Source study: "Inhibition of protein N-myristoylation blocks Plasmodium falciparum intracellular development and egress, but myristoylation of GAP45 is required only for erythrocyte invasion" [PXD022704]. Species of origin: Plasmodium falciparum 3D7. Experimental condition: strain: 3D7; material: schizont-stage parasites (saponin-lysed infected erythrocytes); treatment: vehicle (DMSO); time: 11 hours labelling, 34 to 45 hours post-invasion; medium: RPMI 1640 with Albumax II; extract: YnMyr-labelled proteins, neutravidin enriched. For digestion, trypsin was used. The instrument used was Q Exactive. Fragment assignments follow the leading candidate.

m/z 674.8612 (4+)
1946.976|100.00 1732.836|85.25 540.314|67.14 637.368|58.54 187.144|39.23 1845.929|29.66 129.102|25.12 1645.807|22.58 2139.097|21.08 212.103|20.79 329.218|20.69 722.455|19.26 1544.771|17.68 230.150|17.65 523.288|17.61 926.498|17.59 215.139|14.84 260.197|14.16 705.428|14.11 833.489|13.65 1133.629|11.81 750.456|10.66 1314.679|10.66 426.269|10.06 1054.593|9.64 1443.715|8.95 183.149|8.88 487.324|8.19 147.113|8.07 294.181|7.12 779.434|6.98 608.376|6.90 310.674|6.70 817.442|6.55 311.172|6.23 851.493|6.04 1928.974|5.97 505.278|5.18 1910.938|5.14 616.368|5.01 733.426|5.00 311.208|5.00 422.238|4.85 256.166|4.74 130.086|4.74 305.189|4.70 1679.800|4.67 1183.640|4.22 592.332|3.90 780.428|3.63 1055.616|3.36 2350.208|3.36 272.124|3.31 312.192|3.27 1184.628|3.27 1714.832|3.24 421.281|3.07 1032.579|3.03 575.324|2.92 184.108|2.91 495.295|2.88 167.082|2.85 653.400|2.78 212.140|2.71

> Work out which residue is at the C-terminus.
K, lysine.

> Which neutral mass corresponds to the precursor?
Neutral mass = 4 × (m/z − 1.00728) = 2695.416 Da.

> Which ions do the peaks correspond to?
{"147.113": "y1", "260.197": "y2", "187.144": "y3²⁺", "487.324": "y4", "616.368": "y5", "779.434": "y6", "926.498": "y7", "1054.593": "y8", "1183.640": "y9", "1314.679": "y10", "1443.715": "y11", "1544.771": "y12", "1645.807": "y13", "1732.836": "y14", "1845.929": "y15", "1946.976": "y16", "230.150": "b2", "329.218": "b3", "426.269": "b4", "540.314": "b5", "637.368": "b6", "750.456": "b7", "851.493": "b8", "129.102": "y1-H2O", "130.086": "y1-NH3", "1714.832": "y14-H2O", "1928.974": "y16-H2O", "2139.097": "y18-H2O", "2350.208": "y20-H2O", "212.140": "b2-H2O", "311.208": "b3-H2O", "312.192": "b3-NH3", "523.288": "b5-NH3", "310.674": "b6-NH3²⁺", "733.426": "b7-NH3", "833.489": "b8-H2O", "722.455": "a7", "184.108": "int. PN-CO", "212.103": "int. PN", "215.139": "int. LT", "311.172": "int. VPN", "422.238": "int. PNPL"}

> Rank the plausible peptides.
TKVPNPLTISTTEMEKFYENILK
Confidence: 99%